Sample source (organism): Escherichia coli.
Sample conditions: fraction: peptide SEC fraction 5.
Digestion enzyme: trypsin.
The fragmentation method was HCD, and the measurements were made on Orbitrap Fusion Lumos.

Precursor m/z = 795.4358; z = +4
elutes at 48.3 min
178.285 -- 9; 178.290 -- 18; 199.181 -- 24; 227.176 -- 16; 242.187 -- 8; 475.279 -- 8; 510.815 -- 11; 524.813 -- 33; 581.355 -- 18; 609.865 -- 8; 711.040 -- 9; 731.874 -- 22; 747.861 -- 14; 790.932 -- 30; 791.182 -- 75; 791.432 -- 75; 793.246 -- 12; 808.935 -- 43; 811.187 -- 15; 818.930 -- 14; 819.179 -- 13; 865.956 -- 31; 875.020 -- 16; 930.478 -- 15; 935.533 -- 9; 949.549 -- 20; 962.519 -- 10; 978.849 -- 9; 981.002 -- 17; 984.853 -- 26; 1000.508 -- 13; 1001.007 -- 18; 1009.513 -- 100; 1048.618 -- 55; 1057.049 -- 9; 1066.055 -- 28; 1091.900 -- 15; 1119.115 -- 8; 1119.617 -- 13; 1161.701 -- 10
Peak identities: 962.519 [y_9] | 808.935 [y_15++] | 865.956 [y_16++] | 930.478 [y_17++] | 981.002 [y_18++] | 1009.513 [y_19++] | 1066.055 [y_20++] | 711.040 [y_20+++] | 984.853 [y_28+++] | 227.176 [b_2] | 949.549 [b_9] | 475.279 [b_9++] | 1048.618 [b_10] | 524.813 [b_10++] | 1161.701 [b_11] | 581.355 [b_11++] | 609.865 [b_12++] | 1000.508 [y_19-H2O++] | 1001.007 [y_19-NH3++] | 1057.049 [y_20-H2O++] | 199.181 [a_2] | 790.932 [prec-H2O++++] | 791.182 [prec-NH3++++] | 791.432 [prec-NH3++++ iso1]
Likeliest peptide: LLAITHVSNVLGTENPLAEMITLAHQHGAK
How sure: very likely
Modifications: none; Matched intensity: 77%; Cleavages seen: 9 of 29; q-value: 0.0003; Source protein: Cysteine desulfurase (sufS, Q7ADI4); Location: 167-196